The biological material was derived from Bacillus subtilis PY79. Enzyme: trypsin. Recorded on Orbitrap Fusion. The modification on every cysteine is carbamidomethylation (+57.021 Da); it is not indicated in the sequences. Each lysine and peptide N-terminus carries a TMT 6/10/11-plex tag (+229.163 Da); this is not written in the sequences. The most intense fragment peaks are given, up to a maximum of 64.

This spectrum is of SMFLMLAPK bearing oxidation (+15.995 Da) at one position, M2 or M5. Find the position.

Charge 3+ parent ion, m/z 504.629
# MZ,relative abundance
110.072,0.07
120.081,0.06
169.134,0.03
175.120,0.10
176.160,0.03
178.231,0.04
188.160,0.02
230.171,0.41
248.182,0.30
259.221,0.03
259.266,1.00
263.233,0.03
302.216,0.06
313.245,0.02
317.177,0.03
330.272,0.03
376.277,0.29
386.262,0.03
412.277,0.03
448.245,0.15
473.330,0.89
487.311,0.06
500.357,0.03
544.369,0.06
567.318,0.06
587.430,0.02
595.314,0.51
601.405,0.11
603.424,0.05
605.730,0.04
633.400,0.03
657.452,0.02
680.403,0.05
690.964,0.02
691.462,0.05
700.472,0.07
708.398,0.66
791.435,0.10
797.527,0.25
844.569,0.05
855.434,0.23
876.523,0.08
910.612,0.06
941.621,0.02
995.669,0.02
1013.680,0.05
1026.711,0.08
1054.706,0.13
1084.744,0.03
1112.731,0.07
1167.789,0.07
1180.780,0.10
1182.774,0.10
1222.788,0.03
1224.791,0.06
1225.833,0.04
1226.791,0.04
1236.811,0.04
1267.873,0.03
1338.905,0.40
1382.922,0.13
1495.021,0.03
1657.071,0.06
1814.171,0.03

Modification site M5, peptide SMFLM[+15.9949]LAPK. Compatible with b2 at 448.245, b3 at 595.314 and b4 at 708.398: M5. Not compatible: M2.

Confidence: near certain, 99%
Matched peaks:
473.33 y2
708.40 b4
595.31 b3
230.17 whole tag
376.28 y1
855.43 b5
448.25 b2
791.44 b5-CH4SO
567.32 a3
544.37 y3
120.08 immonium F
680.40 a4
657.45 y4